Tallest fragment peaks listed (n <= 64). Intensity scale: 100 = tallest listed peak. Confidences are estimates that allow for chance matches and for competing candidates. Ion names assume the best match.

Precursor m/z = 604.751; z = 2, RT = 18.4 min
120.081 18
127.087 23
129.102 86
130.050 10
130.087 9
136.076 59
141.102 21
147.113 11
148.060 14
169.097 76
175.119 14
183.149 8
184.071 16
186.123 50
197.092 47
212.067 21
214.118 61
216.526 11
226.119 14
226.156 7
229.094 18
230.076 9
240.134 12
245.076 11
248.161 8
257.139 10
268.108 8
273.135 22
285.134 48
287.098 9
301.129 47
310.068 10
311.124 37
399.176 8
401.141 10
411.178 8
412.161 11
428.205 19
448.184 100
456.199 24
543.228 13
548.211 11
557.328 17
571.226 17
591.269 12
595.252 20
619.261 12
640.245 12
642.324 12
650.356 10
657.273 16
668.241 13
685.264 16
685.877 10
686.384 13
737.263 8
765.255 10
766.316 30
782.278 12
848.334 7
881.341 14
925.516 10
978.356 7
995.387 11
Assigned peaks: 120.08 immonium F, 130.05 y1-18, 136.08 immonium Y, 148.06 y1, 186.12 a2, 197.09 b2-17, 214.12 b2, 287.10 NDG internal, 311.12 y2, 399.18 NFH internal, 401.14 NNDG internal, 448.18 y3, 456.20 GNFH internal, 595.25 y4, 766.32 y6, 881.34 y7, 978.36 y8-17, 995.39 y8
First choice: VNNDGNFHYE (99%)
Modified residues: none
Elemental formula: C52H69N15O19
Intensity explained: 40%
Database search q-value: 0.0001
From protein: Cyanovirin-N domain-containing protein (AA0117_g3940, A0A4Q4NM24)
Observed mass: 1207.487 Da
Specificity: one end was not made by the enzyme
Order taken from the database: V1-N2, G5-N6

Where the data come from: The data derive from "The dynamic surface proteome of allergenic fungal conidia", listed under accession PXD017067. Sample details: organism: Alternaria alternata; material: resting conidia. Digestion: trypsin. The spectra were recorded on Q Exactive.